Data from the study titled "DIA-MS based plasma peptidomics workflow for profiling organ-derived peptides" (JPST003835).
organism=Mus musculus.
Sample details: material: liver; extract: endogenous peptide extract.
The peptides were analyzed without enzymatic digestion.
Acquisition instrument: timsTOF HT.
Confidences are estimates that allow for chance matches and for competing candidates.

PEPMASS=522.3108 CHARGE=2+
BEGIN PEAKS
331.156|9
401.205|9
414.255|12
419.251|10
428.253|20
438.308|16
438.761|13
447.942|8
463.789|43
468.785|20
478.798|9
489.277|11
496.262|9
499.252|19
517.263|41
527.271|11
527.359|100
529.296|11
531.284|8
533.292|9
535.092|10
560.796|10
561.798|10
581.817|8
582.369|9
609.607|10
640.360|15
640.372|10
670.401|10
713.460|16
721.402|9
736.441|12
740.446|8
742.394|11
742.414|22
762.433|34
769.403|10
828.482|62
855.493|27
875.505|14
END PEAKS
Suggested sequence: SKDSVPKLVA 99%
Formula: C46H82N12O15; Monoisotopic mass: 1042.6023 Da; Intensity explained: 53%; Backbone bonds with an ion: 6 of 9; Measured neutral mass: 1042.607 Da
Matched peaks: 527.359 [y5], 713.460 [y7 +SV], 828.482 [y8 +D], 478.798 [y9²⁺ +K], 331.156 [b3 +SKD], 517.263 [b5 +SV], 742.414 [b7 +PK], 855.493 [b8 +L], 428.253 [b8²⁺], 499.252 [b5-H2O], 419.251 [b8-H2O²⁺], 468.785 [b9-H2O²⁺], 438.308 [int. VPKL]